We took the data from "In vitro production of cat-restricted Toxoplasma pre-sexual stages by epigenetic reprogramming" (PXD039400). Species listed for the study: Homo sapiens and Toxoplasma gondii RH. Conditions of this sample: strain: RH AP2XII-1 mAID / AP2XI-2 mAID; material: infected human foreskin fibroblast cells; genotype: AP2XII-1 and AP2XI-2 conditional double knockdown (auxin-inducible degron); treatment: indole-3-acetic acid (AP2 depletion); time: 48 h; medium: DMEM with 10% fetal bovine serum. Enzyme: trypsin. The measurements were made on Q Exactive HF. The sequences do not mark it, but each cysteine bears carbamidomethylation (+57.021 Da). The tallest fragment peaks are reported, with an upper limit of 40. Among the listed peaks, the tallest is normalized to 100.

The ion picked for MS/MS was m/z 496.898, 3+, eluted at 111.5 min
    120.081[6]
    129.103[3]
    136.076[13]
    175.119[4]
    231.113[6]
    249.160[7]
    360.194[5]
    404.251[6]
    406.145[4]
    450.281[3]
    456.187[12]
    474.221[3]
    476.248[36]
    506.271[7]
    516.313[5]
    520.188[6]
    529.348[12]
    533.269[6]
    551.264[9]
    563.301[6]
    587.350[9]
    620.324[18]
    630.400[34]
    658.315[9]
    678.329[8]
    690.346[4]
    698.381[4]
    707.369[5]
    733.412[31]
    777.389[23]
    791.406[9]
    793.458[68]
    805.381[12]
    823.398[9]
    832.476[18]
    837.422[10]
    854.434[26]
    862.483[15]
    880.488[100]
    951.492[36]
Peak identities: 120.081 = imm(F), 129.103 = y1-H2O, 406.145 = b3-NH3, 476.248 = y7++, 520.188 = b4-H2O, 551.264 = y4, 658.315 = internal PFRPC, 690.346 = y5-NH3, 707.369 = y5, 805.381 = internal PFRPCF, 837.422 = y6-NH3, 854.434 = y6, 951.492 = y7
Candidate: QFM(ox)DPFRPCFK [0.90]
Molecular formula: C68H97N17O17S2
Explained intensity: 27%
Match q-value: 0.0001
Residues whose order the peaks leave open: Q1-D4, P8-K11